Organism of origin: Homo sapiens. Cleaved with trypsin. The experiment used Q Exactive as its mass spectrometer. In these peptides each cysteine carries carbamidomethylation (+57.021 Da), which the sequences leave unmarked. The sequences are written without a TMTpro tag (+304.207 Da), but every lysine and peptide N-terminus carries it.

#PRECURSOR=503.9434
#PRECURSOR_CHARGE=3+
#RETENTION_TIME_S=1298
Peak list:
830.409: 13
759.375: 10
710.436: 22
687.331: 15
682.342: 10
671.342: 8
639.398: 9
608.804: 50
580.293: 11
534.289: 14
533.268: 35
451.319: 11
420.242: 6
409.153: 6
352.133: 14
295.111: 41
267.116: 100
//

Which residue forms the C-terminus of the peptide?
It is lysine (K).

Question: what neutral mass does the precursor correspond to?
That works out to 1508.808 Da: (m/z − 1.00728) × 3.

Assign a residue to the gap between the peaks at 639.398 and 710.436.
A gap of 71.038 fits alanine (A), residue mass 71.037.

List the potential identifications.
DNHEASTK
Reliability: 99%

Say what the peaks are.
m/z 451.319: y1
m/z 639.398: y3
m/z 710.436: y4
m/z 420.242: b1
m/z 534.289: b2
m/z 671.342: b3

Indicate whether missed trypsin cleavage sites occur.
Missed cleavages: none.